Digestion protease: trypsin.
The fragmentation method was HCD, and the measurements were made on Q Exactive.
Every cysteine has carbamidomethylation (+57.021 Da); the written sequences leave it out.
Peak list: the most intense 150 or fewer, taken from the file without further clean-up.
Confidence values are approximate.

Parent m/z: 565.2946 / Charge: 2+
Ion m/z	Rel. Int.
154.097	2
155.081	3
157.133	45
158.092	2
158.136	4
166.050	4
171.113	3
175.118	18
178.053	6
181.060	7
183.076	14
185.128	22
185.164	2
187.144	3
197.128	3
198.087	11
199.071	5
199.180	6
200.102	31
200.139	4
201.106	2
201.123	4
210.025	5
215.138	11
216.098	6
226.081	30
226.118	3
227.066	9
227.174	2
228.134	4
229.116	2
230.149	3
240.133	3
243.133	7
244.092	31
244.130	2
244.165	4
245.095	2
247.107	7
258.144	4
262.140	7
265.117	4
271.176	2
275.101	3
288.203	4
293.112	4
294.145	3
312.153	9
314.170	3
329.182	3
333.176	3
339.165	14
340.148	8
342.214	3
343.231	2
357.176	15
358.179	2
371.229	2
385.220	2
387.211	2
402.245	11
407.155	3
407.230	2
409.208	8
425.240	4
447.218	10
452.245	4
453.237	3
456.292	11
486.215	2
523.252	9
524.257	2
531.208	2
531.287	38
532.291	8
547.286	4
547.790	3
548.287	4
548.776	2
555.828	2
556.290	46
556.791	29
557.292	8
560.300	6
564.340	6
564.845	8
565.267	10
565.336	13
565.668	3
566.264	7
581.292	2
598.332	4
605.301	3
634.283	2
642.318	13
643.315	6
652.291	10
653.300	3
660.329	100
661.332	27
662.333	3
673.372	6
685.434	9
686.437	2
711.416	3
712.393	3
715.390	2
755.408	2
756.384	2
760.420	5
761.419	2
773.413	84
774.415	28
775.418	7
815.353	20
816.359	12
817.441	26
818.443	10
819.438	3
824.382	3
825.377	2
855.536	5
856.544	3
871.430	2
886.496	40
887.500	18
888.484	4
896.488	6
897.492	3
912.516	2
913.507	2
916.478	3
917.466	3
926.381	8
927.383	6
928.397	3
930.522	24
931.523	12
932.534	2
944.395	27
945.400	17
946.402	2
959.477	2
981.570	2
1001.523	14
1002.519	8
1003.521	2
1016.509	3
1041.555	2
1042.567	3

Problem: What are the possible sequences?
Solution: QDIIEENIR 0.99

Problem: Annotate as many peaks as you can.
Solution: y(5) 660.329, y(6) 773.413, precursor-H2O++ 556.290, y(7) 886.496, y(4) 531.287, b(2) 244.092, b(2)-H2O 226.081, precursor-H2O++ iso1 556.791, y(6) iso1 774.415, y(5) iso1 661.332, y(7) iso1 887.500, y(1) 175.118, b(3) 357.176, y(8) 1001.523, b(3)-H2O 339.165, y(5)-H2O 642.318, int IE-CO 215.138, y(3) 402.245, b(2)-NH3 227.066, precursor-H2O++ iso2 557.292, y(4) iso1 532.291, b(3)-NH3 340.148, y(8) iso1 1002.519, int IE 243.133, y(6) iso2 775.418, a(2) 216.098, int II-CO 199.180, y(2) 288.203, int NI 228.134, int DI-CO 201.123, int NI-CO 200.139, b(4)-H2O 452.245, b(7)-H2O 824.382, b(4)-NH3 453.237, a(3) 329.182, y(5) iso2 662.333, y(6)++ 387.211, y(3)-NH3 385.220, int II 227.174, y(6)-NH3 756.384, b(5)-H2O 581.292, b(2) iso1 245.095, y(6)-H2O 755.408, int DI 229.116, y(1)-NH3 158.092, int IEEN 486.215, y(2)-NH3 271.176, b(3) iso1 358.179, y(8) iso2 1003.521
Probable co-eluting peptide: ALEYENFDK [z=2] - b(2) 185.128, y(2) 262.140, b(3) 314.170, y(3) 409.208, y(4) 523.252, y(5) 652.291, y(6) 815.353, y(7) 944.395